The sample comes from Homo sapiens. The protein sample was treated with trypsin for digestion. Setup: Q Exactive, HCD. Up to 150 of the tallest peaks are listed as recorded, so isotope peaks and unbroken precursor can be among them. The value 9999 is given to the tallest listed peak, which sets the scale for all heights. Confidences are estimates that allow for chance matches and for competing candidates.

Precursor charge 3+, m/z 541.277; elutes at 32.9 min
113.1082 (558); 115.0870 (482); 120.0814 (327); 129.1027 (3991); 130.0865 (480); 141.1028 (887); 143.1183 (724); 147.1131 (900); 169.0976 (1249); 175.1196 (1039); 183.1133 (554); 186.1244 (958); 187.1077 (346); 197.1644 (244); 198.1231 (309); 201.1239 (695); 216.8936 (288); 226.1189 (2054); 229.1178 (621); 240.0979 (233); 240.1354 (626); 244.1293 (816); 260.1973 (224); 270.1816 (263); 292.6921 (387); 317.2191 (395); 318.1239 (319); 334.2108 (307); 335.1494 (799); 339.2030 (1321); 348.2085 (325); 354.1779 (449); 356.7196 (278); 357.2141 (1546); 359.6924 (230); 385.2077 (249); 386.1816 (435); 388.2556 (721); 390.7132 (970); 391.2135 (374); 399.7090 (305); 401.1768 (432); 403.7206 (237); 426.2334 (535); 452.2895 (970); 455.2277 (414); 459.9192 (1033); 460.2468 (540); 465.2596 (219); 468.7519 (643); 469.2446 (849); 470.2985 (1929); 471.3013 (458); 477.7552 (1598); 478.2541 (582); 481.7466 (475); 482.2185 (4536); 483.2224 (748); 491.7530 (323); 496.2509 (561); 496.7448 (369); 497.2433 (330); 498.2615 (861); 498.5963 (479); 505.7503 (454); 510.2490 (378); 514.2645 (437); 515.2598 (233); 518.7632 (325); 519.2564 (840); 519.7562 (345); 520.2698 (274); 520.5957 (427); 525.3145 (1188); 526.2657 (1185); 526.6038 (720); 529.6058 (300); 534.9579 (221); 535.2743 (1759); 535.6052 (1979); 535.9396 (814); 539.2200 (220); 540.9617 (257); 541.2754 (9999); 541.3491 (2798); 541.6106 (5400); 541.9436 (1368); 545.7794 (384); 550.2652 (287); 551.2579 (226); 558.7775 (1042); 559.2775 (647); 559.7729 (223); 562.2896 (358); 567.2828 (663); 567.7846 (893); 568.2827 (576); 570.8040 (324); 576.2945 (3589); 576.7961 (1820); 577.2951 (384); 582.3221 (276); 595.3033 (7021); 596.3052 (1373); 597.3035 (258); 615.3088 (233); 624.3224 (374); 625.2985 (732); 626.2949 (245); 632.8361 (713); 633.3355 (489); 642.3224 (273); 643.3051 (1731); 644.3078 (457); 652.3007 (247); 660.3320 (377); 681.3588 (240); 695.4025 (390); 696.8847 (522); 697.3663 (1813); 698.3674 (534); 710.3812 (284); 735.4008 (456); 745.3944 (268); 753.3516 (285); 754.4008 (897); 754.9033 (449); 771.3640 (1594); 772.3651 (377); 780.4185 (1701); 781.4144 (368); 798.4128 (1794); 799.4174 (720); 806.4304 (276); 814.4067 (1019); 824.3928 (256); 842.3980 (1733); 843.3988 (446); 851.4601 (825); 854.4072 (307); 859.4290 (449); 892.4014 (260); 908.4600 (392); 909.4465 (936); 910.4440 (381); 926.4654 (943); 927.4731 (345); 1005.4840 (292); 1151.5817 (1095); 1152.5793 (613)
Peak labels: y1+ at 175.1196; y2+ at 335.1494; y3+ at 482.2185; y4+ at 595.3033; y5+ at 780.4185; y5++ at 390.7132; y6+ at 851.4601; y6++ at 426.2334; y10+++ at 459.9192; y11+++ at 498.2615; b3+ at 401.1768; b4+ at 514.2645; b5+ at 643.3051; b6+ at 771.3640; b6++ at 386.1816; b7+ at 842.3980; b9++ at 570.8040; y2-NH3+ at 318.1239; y4-H2O+ at 577.2951; y7-NH3++ at 481.7466; y8-H2O++ at 545.7794; b4-H2O+ at 496.2509; b5-H2O+ at 625.2985; b6-H2O+ at 753.3516; b7-H2O+ at 824.3928; b8-NH3++ at 505.7503; b9-NH3++ at 562.2896; a5+ at 615.3088; a7+ at 814.4067; parent-H2O+++ at 535.2743; parent-NH3+++ at 535.6052; parent+++ at 541.2754; imm. F at 120.0814; y5++ iso1 at 391.2135; y3+ iso1 at 483.2224; y11+++ iso1 at 498.5963; parent-NH3+++ iso1 at 535.9396; parent+++ iso1 at 541.6106; parent+++ iso2 at 541.9436; y4+ iso1 at 596.3052; y4+ iso2 at 597.3035; b5+ iso1 at 644.3078; b6+ iso1 at 772.3651; b7+ iso1 at 843.3988
Peptide: EDRLEQAK(+57.02)LFC(+57.02)R
How sure: very likely
Runners-up: none
Mods: carbamidomethylation on K8 and carbamidomethylation on C11
Precursor neutral mass: 1620.809 Da